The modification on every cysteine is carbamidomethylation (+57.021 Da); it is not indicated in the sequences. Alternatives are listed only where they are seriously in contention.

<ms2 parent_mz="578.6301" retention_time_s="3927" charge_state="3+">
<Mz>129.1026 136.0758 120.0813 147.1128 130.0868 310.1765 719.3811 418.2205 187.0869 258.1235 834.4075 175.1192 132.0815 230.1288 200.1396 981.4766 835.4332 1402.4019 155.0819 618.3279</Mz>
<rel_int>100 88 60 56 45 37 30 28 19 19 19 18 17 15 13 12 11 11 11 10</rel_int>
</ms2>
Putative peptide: AWAKPGAAFDTSIGWR
Confidence: high
Theoretical neutral mass: 1732.8685 Da | Error: -0.0 ppm | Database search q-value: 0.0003
Explained peaks: [(120.0813, "imm. F"), (175.1192, "y1"), (230.1288, "a2"), (258.1235, "b2"), (418.2205, "y3"), (618.3279, "y5"), (719.3811, "y6"), (834.4075, "y7"), (981.4766, "y8")]

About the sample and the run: The origin of the sample is Microbacterium sp. Recorded for this sample: strain: HG3. Cleavage enzyme: trypsin. Instrument of acquisition: Q Exactive HF.